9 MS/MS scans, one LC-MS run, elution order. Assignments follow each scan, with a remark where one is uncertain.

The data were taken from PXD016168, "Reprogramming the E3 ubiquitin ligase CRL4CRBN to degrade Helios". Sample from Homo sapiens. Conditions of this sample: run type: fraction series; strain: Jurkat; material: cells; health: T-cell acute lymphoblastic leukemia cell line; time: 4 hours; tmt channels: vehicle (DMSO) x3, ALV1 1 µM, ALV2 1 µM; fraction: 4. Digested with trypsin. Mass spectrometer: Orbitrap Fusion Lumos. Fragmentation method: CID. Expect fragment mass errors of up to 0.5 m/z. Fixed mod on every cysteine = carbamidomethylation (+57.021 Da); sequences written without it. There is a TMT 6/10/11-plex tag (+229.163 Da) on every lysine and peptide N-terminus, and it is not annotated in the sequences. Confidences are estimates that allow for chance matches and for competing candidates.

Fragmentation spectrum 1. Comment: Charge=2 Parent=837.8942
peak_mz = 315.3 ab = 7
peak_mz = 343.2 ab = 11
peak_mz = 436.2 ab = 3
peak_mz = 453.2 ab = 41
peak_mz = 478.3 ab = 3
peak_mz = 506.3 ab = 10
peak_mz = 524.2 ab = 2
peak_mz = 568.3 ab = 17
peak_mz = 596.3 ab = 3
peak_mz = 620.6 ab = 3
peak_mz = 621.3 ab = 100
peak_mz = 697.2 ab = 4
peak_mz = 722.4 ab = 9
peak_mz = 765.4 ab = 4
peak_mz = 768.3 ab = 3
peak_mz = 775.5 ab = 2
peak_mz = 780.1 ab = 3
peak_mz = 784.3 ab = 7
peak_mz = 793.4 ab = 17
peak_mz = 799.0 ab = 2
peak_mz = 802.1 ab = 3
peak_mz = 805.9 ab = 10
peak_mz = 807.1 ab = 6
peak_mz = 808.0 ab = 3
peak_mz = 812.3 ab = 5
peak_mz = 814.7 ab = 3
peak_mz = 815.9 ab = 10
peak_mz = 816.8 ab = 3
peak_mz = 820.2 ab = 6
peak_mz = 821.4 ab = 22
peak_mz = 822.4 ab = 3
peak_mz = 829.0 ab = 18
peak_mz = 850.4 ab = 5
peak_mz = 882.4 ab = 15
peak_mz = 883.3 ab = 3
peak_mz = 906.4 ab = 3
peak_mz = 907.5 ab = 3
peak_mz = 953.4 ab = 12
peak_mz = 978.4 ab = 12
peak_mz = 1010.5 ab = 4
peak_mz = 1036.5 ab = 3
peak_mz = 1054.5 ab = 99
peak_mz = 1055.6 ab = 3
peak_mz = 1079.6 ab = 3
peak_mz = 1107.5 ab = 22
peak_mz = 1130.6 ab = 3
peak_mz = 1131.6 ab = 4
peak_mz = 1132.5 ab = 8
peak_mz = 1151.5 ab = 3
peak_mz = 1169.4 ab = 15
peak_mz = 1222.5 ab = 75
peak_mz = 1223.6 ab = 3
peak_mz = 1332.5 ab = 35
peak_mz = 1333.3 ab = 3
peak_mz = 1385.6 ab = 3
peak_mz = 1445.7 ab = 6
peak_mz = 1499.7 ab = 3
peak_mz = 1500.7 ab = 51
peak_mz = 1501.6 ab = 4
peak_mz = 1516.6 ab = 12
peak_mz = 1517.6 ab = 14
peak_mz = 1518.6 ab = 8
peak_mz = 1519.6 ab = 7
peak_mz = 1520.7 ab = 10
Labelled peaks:
315.3  a1
343.2  b1
436.2  y3-NH3
453.2  y3
478.3  a2
506.3  b2
568.3  y4
621.3  b3
697.2  y5
722.4  b4
765.4  a5
775.5  b5-H2O
793.4  b5
829.0  precursor-H2O²⁺
850.4  b6
882.4  y7
883.3  y7+i
953.4  y8
978.4  b7
1036.5  y9-H2O
1054.5  y9
1055.6  y9+i
1079.6  a8
1107.5  b8
1151.5  y10-H2O
1169.4  y10
1222.5  b9
1223.6  b9+i
1332.5  y11
1333.3  y11+i
1385.6  b10
1500.7  b11
1501.6  b11+i
Hits: {"LYDTAGQEDYDR": "99%"}
Mods: only the fixed ones | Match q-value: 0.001

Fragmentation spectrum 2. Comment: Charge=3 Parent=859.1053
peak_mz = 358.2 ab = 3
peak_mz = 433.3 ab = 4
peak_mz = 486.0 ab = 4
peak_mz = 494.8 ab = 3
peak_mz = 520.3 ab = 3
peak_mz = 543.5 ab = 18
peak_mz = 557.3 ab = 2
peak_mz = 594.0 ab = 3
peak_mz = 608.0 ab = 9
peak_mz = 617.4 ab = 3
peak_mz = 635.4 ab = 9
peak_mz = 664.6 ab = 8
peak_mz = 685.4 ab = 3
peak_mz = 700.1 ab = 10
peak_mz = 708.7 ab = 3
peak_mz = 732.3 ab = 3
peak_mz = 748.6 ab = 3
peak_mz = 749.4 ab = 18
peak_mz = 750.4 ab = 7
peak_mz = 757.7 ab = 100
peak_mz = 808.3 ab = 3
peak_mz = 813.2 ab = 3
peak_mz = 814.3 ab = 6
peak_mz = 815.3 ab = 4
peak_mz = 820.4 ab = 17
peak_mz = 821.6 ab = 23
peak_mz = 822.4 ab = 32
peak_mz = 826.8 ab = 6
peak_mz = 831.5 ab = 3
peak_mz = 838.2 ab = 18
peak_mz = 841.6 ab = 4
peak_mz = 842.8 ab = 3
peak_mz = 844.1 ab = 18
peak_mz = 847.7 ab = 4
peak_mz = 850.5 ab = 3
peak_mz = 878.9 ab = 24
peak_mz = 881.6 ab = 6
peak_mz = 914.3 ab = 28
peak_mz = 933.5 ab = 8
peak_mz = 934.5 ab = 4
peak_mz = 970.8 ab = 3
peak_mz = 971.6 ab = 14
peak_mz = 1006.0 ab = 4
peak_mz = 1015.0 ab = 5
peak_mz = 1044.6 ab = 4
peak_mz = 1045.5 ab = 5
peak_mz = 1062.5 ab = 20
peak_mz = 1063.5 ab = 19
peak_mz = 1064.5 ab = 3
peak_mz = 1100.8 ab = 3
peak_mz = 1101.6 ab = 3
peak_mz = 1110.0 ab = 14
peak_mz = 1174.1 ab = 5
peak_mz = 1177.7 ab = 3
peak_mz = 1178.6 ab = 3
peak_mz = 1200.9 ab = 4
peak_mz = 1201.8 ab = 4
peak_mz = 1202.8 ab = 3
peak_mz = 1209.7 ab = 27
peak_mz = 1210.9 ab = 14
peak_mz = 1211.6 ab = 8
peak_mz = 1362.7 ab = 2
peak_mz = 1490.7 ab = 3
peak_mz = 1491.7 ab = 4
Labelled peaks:
358.2  b1
433.3  y2
520.3  y3
543.5  b7²⁺
557.3  b3
608.0  b8²⁺
617.4  y4-H2O
635.4  y4
685.4  b4
700.1  b10²⁺
749.4  y5
750.4  y5+i
757.7  b11²⁺
814.3  b5
815.3  b5+i
820.4  y6
878.9  b13²⁺
881.6  y14²⁺
914.3  b14²⁺
933.5  y7
934.5  y7+i
1044.6  y8-H2O
1045.5  y8-NH3
1062.5  y8
1110.0  y18²⁺
1177.7  y9
1490.7  y12
Hits: {"QAQQERDELADEIANS(fo)SGK": "75%", "QAQQERDELADEIANSS(fo)GK": "15%"}
Taxon: Homo sapiens

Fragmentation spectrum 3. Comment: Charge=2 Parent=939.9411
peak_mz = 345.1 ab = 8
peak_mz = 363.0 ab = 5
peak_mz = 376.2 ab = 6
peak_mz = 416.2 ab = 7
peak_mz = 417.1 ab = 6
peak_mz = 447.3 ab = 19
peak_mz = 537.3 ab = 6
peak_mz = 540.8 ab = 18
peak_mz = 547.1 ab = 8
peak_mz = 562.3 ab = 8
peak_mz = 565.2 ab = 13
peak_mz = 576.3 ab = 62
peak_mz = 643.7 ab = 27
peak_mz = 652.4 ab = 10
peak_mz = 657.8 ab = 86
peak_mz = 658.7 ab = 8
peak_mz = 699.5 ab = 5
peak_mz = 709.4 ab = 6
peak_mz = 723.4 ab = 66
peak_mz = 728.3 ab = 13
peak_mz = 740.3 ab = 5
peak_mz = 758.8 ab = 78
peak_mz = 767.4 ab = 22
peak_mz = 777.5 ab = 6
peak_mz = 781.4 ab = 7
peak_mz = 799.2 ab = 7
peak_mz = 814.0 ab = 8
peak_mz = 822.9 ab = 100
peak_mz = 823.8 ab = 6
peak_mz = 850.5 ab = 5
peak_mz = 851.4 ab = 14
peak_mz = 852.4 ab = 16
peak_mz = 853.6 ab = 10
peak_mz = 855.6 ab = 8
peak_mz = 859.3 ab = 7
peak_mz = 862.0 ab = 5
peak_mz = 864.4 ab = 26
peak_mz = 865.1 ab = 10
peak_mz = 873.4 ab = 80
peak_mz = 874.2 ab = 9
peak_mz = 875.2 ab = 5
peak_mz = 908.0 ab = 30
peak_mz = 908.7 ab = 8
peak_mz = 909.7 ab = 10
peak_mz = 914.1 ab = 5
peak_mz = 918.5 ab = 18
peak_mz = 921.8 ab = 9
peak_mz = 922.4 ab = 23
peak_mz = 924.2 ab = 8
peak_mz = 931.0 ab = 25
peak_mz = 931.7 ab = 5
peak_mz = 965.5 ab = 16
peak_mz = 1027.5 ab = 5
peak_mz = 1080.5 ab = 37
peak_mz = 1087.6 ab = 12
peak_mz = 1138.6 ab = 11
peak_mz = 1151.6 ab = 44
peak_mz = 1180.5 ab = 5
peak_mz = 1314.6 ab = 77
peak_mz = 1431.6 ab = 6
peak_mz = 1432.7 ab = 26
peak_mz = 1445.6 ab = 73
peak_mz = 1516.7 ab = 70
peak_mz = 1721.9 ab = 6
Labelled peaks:
345.1  y3-H2O
363.0  y3
416.2  y4-H2O
537.3  b3
540.8  b8²⁺
547.1  y5-H2O
565.2  y5
576.3  b9²⁺
652.4  b4
657.8  b10²⁺
723.4  b5
728.3  y6
758.8  b12²⁺
781.4  y7-H2O
799.2  y7
822.9  b13²⁺
852.4  b6
873.4  b14²⁺
931.0  precursor-H2O²⁺
965.5  b7
1027.5  y9
1080.5  b8
1151.6  b9
1314.6  b10
1445.6  b11
1516.7  b12
Hits: {"GHLDAELDAYMAQTD": "99%"}
Mods: only the fixed ones | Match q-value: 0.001 | Taxon: Homo sapiens

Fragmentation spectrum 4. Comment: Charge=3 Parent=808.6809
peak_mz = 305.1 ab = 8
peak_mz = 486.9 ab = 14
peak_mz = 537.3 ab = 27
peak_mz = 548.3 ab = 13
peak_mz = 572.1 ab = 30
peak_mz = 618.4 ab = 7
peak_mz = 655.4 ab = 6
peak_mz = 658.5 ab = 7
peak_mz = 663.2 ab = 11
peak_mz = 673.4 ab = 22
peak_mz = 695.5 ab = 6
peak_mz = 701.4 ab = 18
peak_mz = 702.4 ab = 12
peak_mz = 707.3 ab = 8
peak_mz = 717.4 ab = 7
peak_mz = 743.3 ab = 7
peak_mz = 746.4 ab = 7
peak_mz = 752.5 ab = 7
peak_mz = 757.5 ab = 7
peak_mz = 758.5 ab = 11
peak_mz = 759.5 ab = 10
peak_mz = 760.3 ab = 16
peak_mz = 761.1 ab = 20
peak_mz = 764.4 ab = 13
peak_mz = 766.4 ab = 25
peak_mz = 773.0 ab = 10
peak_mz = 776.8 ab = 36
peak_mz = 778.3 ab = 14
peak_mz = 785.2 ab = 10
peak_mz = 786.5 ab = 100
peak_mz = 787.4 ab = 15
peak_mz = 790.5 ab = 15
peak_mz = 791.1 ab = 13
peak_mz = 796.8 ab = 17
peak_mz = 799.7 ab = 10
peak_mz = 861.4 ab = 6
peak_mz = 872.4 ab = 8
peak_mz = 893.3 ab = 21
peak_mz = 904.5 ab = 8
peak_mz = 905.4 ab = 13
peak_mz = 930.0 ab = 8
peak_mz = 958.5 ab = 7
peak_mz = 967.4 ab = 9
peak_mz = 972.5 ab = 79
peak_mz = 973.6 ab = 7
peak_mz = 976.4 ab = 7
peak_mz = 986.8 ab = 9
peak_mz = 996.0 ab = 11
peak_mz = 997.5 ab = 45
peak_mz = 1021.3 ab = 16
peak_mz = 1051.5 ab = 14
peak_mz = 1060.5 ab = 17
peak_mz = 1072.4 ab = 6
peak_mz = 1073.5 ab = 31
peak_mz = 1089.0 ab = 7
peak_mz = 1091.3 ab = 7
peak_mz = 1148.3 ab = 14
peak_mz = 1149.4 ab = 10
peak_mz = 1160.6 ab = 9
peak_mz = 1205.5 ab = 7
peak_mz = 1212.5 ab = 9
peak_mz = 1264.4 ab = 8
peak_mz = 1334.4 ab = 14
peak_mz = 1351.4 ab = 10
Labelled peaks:
305.1  y3
537.3  b7²⁺
548.3  y6
655.4  b4-H2O
663.2  y7
673.4  b4
757.5  b11-H2O²⁺
758.5  a5
766.4  b11²⁺
778.3  y8
786.5  b5
787.4  b5+i
872.4  b13-H2O²⁺
893.3  y9
930.0  b14-H2O²⁺
958.5  b15-H2O²⁺
967.4  b15²⁺
972.5  b6
973.6  b6+i
996.0  b16²⁺
1021.3  y10
1051.5  b17-H2O²⁺
1060.5  b17²⁺
1073.5  b7
1089.0  b18²⁺
1160.6  b8
1264.4  y12
1334.4  y13-NH3
1351.4  y13
Hits: {"DNLTLWTSDQQDDDGGEGNN(deam)": "55%", "DNLTLWTSDQQDDDGGEGN(deam)N": "40%"}
Taxon: Homo sapiens

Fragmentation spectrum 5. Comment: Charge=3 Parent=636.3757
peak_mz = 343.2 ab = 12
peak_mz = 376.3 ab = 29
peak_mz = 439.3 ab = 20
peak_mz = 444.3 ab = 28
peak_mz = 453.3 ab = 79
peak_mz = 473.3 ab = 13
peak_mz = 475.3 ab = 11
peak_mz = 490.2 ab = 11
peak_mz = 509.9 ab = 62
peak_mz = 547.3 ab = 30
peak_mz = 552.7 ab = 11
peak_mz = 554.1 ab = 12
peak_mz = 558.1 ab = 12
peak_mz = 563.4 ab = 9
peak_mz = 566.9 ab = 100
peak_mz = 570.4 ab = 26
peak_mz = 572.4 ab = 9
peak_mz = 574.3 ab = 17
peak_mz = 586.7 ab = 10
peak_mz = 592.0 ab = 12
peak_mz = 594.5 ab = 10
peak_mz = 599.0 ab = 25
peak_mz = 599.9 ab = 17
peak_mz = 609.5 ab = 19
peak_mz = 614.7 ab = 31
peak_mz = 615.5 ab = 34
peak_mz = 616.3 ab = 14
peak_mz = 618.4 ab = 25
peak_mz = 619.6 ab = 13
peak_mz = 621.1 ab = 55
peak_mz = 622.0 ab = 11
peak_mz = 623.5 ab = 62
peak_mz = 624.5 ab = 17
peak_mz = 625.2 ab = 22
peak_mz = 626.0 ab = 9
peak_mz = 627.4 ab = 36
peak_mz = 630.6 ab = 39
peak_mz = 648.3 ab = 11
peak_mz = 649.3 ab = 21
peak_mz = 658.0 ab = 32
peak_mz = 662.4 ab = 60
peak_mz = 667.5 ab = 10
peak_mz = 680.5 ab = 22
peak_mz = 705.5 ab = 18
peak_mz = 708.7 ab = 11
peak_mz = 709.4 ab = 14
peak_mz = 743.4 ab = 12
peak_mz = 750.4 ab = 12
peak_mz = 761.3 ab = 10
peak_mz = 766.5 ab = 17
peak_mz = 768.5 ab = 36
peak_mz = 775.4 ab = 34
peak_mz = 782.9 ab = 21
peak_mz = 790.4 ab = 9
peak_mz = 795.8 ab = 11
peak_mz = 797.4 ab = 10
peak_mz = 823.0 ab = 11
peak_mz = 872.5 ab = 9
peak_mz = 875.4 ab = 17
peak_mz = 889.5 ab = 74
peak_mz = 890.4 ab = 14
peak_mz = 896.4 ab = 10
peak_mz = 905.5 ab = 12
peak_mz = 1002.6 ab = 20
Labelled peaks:
343.2  b1
376.3  y1
453.3  b6²⁺
473.3  y2-NH3
490.2  y2
509.9  b7²⁺
547.3  y3
566.9  b8²⁺
570.4  y8²⁺
621.1  y9²⁺
623.5  b9²⁺
630.6  precursor-H2O³⁺
662.4  y4
667.5  b4
709.4  b11²⁺
750.4  b5-H2O
766.5  b12²⁺
768.5  b5
775.4  y5
782.9  y12²⁺
889.5  y6
890.4  y6+i
905.5  b6
1002.6  y7
Hits: {"LPNLTHLNLS(fo)GNK": "90%"}
Mods: formylation on S10 | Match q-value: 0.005 | Taxon: Homo sapiens

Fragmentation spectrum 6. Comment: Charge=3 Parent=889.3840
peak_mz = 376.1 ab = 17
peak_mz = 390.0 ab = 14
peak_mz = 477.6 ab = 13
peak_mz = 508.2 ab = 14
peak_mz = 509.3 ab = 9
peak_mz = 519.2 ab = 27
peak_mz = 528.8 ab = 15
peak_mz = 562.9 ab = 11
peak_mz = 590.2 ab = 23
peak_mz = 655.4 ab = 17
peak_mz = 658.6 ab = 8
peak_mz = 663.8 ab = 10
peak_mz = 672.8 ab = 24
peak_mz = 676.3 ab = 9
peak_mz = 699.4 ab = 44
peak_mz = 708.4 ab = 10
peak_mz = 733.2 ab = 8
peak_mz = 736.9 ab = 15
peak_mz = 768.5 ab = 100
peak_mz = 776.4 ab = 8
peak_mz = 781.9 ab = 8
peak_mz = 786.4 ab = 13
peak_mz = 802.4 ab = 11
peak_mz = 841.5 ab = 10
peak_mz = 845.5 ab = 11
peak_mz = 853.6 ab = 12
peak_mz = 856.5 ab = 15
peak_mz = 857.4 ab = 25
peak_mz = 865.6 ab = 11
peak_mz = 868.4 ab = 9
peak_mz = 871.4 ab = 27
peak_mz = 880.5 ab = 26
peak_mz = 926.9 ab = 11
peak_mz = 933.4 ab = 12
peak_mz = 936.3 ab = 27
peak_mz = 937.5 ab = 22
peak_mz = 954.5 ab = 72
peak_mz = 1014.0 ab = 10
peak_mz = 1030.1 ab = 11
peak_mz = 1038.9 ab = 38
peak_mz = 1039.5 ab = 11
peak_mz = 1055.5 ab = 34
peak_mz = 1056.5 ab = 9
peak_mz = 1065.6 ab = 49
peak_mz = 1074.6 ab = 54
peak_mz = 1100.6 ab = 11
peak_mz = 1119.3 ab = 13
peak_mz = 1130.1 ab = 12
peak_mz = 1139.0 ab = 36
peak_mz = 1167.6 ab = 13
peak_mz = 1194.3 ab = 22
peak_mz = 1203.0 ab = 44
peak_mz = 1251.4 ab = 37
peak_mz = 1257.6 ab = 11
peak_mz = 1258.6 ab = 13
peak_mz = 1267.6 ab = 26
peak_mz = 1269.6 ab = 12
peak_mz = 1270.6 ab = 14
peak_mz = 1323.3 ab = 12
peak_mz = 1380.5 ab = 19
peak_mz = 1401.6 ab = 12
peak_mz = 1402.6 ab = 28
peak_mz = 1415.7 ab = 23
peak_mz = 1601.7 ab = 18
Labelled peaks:
390.0  y4
519.2  y5
590.2  y6
655.4  b4
699.4  b11-H2O²⁺
708.4  b11²⁺
736.9  b12²⁺
768.5  b5
776.4  y8
936.3  y9
954.5  b6
1030.1  b17-H2O²⁺
1038.9  b17²⁺
1055.5  b7
1056.5  b7+i
1065.6  y10 or b18-H2O²⁺
1074.6  b18²⁺
1130.1  b19-H2O²⁺
1139.0  b19²⁺
1167.6  b20²⁺
1194.3  y11
1203.0  b21²⁺
1251.4  y12
1257.6  b9
1258.6  b22-H2O²⁺
1267.6  b22²⁺
1415.7  b11
1601.7  b13
Hits: {"D(-h2o)NLTLWTSDSAGEECDAAEGAEN": "55%", "DNLT(-h2o)LWTSDSAGEECDAAEGAEN": "30%"}
Taxon: Homo sapiens

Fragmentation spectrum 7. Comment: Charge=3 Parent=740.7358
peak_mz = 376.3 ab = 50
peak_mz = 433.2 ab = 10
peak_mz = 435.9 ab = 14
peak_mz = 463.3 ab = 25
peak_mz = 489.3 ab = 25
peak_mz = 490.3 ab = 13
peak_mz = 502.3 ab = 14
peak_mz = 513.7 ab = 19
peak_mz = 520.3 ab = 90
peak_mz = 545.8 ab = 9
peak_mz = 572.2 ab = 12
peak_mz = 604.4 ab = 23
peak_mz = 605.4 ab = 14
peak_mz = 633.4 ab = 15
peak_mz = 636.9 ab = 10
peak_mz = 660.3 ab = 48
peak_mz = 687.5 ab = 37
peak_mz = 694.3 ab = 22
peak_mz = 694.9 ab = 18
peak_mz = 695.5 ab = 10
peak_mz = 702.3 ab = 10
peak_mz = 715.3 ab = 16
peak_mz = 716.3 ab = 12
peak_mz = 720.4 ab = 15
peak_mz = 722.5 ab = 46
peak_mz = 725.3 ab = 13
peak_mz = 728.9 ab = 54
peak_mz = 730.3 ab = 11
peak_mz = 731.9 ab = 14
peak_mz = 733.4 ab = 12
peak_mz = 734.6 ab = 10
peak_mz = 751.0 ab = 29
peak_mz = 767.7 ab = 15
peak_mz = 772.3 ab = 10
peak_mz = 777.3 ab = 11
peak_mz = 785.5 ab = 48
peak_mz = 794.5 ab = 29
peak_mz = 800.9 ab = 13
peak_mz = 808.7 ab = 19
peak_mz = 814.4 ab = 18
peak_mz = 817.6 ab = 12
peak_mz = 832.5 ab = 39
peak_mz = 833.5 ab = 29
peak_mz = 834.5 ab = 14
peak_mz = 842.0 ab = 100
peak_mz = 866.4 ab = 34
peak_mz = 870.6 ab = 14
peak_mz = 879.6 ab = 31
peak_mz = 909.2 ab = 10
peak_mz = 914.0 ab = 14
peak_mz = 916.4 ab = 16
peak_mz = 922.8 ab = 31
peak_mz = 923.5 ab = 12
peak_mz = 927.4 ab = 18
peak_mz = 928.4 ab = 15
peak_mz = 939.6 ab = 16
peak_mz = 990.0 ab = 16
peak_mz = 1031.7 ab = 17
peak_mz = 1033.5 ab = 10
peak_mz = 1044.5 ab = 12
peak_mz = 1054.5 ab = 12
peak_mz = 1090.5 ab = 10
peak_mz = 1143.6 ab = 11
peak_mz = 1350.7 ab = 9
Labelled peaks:
376.3  y1
463.3  y2
502.3  y3-H2O
520.3  y3
572.2  b9²⁺
633.4  y4
636.9  b10²⁺
694.9  y12²⁺
720.4  y5
722.5  b12²⁺
733.4  b5
751.0  b13²⁺
777.3  y6
785.5  b14-H2O²⁺
794.5  b14²⁺
800.9  y14²⁺
814.4  b6-H2O
832.5  b6
842.0  b15-H2O²⁺
870.6  b16-H2O²⁺
879.6  b16²⁺
914.0  b17-H2O²⁺
922.8  b17²⁺
1044.5  b8
1143.6  b9
Hits: {"GADFLVT(-h2o)EVENGGSLGSK": "55%", "GADFLVTE(-h2o)VENGGSLGSK": "25%"}
Taxon: Homo sapiens

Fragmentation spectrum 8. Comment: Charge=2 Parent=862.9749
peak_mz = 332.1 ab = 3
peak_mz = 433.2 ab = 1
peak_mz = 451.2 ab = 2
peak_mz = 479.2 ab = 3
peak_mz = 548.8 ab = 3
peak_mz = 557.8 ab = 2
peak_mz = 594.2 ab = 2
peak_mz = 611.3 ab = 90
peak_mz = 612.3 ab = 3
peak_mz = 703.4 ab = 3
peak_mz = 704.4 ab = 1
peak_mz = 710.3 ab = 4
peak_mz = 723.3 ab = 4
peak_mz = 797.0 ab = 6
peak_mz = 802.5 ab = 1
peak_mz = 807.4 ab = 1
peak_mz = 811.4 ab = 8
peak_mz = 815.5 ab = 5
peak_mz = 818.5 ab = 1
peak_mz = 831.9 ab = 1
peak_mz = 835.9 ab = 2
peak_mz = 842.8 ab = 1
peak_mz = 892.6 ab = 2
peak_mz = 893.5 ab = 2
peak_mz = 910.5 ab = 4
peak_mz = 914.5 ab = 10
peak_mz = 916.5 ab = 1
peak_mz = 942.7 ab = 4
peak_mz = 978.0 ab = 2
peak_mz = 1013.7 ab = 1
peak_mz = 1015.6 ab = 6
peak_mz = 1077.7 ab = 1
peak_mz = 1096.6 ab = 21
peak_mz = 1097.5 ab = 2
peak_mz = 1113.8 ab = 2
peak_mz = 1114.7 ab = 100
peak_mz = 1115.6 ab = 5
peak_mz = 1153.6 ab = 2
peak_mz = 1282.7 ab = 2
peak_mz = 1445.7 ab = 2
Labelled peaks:
611.3  y5
612.3  y5+i
710.3  y6
811.4  y7
815.5  b6
893.5  y8-NH3
910.5  y8
914.5  b7
1015.6  b8
1096.6  b9-H2O
1114.7  b9
1115.6  b9+i
1282.7  b11
Hits: {"TVTNAVVTVPAYFN": "90%"}
Mods: only the fixed ones | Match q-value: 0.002 | Taxon: Homo sapiens

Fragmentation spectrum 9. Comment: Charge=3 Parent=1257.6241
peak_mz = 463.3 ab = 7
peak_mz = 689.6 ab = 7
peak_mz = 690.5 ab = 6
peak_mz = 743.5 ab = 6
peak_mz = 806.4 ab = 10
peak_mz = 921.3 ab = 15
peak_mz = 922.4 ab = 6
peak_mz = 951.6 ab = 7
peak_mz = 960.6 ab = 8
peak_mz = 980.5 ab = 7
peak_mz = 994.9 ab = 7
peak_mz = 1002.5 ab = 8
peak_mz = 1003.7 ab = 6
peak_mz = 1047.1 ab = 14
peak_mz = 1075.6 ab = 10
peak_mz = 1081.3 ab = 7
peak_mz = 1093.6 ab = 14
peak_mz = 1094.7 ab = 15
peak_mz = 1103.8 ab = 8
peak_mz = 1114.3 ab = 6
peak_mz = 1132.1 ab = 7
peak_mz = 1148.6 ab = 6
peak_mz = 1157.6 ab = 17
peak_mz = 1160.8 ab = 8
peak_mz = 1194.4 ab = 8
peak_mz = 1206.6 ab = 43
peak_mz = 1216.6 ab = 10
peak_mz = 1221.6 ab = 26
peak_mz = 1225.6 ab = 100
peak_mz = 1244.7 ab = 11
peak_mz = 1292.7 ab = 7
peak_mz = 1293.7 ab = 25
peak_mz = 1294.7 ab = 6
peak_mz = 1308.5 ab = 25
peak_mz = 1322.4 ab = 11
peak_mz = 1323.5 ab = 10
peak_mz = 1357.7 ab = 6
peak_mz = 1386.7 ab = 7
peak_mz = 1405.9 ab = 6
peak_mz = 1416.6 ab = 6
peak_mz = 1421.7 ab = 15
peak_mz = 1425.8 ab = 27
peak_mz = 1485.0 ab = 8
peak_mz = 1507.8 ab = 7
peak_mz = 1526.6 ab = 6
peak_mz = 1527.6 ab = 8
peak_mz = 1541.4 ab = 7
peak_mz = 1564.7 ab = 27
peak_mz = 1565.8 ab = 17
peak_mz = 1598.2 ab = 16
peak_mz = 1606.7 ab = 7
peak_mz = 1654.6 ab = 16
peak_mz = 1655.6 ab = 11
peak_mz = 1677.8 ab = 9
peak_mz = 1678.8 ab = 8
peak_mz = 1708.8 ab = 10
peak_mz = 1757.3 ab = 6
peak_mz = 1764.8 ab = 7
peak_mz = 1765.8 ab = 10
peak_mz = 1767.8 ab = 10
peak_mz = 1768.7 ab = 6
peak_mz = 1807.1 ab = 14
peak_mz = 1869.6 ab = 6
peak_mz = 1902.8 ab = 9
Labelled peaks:
463.3  y2
806.4  b5
921.3  b6
922.4  b6+i
951.6  y18²⁺
960.6  y7
1002.5  y19²⁺
1047.1  b16²⁺
1081.3  b7
1103.8  b17²⁺
1148.6  y9
1160.8  b19²⁺
1194.4  b8
1216.6  y23-NH3²⁺ or y23-H2O²⁺
1225.6  y23²⁺
1292.7  y11
1322.4  b9
1323.5  b9+i
1405.9  b25²⁺
1416.6  y26-H2O²⁺
1425.8  y26²⁺
1485.0  b27²⁺
1507.8  y14
1526.6  b11
1564.7  y15
1565.8  y15+i
1606.7  y29²⁺
1654.6  b30²⁺
1677.8  y16
1678.8  y16+i
1764.8  y17
1768.7  b13
1869.6  b14
Hits: {"EAESCDCLQGFQ(deam)LTHSLGGGTGSGMGTLLISK": "35%", "EAESCDCLQGFQ(deam)LTHSLGGGTGSGMGTLLLSK": "35%", "EAESCDCLQ(deam)GFQLTHSLGGGTGSGMGTLLISK": "20%"}